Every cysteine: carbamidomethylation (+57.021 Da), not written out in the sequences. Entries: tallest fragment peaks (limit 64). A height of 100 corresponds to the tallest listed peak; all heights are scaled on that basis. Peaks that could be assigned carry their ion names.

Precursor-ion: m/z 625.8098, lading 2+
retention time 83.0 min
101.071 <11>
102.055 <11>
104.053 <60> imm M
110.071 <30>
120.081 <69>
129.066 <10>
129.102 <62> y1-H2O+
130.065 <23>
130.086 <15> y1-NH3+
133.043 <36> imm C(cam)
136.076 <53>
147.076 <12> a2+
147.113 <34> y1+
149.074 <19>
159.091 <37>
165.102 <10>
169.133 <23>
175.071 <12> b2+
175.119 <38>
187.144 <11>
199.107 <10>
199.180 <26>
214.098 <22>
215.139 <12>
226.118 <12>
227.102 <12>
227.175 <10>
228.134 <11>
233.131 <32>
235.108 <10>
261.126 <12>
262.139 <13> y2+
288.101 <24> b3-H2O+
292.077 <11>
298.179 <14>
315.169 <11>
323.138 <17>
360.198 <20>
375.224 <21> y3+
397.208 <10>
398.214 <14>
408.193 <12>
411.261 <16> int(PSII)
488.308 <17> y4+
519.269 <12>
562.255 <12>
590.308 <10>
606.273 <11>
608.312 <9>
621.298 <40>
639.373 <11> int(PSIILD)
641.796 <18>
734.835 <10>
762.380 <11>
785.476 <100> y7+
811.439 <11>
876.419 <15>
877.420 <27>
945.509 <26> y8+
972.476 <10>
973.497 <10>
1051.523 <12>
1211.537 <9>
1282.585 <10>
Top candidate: SSMCPSIILDK (prob. 0.99)
Mods: only the fixed ones
Molecular formula: C52H91N13O18S2
Mass error: +0.3 ppm
Matched intensity: 35%
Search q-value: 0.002
Protein's organism: Mus musculus
Observed mass: 1249.605 Da

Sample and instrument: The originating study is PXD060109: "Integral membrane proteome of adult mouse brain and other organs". In terms of species, the sample is from Mus musculus. Sample conditions: genotype: wild type; material: kidney; extract: integral membrane fraction (carbonate-extracted); time: adult. Proteins were digested with trypsin.